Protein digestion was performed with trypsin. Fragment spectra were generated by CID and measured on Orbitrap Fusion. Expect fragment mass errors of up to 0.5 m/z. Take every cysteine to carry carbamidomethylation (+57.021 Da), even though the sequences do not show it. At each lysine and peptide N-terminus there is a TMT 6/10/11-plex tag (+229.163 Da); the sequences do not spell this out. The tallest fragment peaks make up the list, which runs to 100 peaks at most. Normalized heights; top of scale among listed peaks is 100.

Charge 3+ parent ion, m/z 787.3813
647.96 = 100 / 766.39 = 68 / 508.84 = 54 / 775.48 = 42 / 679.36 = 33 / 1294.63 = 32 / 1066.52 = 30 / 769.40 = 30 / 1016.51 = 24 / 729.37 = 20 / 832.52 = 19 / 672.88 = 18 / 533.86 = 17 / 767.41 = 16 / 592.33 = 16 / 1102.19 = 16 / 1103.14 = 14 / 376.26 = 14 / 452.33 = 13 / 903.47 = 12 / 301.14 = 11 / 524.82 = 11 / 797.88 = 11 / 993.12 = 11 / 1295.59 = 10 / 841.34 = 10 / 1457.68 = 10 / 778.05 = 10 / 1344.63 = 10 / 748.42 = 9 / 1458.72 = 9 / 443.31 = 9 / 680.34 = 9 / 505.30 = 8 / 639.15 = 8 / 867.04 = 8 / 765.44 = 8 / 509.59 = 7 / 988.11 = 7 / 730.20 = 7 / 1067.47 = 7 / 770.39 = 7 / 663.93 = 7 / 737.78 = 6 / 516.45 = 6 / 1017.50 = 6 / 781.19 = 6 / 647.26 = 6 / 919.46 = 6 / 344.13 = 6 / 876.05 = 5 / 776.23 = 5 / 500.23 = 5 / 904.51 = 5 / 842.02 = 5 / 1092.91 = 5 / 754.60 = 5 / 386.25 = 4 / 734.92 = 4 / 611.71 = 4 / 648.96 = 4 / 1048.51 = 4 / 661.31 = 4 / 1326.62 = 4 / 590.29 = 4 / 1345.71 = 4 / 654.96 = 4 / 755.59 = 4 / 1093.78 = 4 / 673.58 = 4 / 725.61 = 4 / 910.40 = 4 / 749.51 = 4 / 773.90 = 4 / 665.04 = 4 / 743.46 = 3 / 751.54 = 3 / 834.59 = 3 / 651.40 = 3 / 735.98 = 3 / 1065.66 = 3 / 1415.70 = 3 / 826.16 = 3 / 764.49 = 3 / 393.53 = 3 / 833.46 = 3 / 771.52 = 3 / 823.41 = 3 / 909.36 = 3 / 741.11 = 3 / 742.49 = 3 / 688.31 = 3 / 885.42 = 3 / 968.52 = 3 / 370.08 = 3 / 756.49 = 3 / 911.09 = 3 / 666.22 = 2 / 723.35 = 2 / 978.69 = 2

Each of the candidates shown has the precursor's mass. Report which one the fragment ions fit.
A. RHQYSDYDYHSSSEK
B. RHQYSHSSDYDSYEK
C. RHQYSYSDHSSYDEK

RHQYSDYDYHSSSEK, labeled A. Matched b and y ions stand at 27 for A, 12 for B and 10 for C.

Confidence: firm, 99%
Marked peaks:
y1	376.26
y3	592.33
y4	679.36
y5	766.39
y6	903.47
y6(2+)	452.33
y7	1066.52
y7(2+)	533.86
y9	1344.63
y9(2+)	672.88
y11(2+)	773.90
y14(2+)	988.11
b1	386.25
b3	651.40
b6	1016.51
b6(2+)	508.84
b8	1294.63
b8(2+)	647.96
b9	1457.68
b9(2+)	729.37
b10(2+)	797.88
b11(2+)	841.34
b14(2+)	993.12
y5-H2O	748.42
y7-H2O	1048.51
y7-H2O(2+)	524.82
y9-H2O	1326.62
b11-H2O(2+)	832.52
y4+i	680.34
y5-H2O+i	749.51
y5+i	767.41
y6+i	904.51
b6+i	1017.50
y7+i	1067.47
b8+i	1295.59
y9+i	1345.71
b9+i	1458.72